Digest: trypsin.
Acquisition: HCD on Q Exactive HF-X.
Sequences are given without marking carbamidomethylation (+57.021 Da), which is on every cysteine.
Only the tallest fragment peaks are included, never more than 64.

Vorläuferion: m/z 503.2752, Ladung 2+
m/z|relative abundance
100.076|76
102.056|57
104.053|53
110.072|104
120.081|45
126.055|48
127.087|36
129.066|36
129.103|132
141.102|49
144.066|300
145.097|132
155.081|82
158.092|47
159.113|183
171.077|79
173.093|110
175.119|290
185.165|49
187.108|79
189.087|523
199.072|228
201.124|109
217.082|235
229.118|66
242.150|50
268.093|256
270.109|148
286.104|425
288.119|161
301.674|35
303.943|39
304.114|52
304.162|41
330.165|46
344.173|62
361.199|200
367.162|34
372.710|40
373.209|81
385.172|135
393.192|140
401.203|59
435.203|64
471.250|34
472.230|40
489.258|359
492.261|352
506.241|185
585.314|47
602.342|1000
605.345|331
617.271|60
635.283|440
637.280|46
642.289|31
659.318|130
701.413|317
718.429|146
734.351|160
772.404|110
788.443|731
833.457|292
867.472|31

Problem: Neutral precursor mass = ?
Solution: A neutral mass of 1004.536 Da follows from (m/z − 1.00728) × 2.

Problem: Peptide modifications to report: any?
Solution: Modifications to report: none.

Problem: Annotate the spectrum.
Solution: 104.05 is Imm-M, 145.10 is a2+, 155.08 is b2-H2O+, 158.09 is y1-NH3+, 173.09 is b2+, 175.12 is y1+, 270.11 is b3-H2O+, 288.12 is b3+, 330.17 is internal TDL, 373.21 is a4+, 393.19 is y3+, 401.20 is b4+, 492.26 is y4+, 605.35 is y5+, 718.43 is y6+, 833.46 is y7+

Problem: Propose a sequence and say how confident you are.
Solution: ATDLLVSMR, 0.99
Apparently also in the isolation window: VKEGMNIVEAMER (3+), giving 304.16 is y2+, 435.20 is y3+, 506.24 is y4+, 635.28 is y5+, 659.32 is b6+, 734.35 is y6+, 772.40 is b7+